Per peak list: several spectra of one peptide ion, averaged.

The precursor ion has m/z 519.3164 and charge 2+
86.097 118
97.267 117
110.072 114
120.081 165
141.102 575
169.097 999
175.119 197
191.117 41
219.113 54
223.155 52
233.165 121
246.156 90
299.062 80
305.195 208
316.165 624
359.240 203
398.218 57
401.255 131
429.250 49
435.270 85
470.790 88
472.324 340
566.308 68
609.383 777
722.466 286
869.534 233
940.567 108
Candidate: PAFIHILAR
Reliability: 99%
Modified residues: none
Elemental formula: C50H80N14O10
Monoisotopic mass: 1036.6182 Da
Cleavages seen: 8 of 8
Ion assignments: [(175.119, "y1+"), (246.156, "y2+"), (359.240, "y3+"), (472.324, "y4+"), (609.383, "y5+"), (305.195, "y5++"), (722.466, "y6+"), (869.534, "y7+"), (435.270, "y7++"), (940.567, "y8+"), (470.790, "y8++"), (169.097, "b2+"), (316.165, "b3+"), (429.250, "b4+"), (566.308, "b5+"), (141.102, "a2+"), (401.255, "a4+"), (191.117, "int(AF-CO)"), (219.113, "int(AF)"), (398.218, "int(FIH)"), (86.097, "imm(L/I)"), (110.072, "imm(H)"), (120.081, "imm(F)")]

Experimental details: Derived from Escherichia coli. Which fragmentation method? HCD.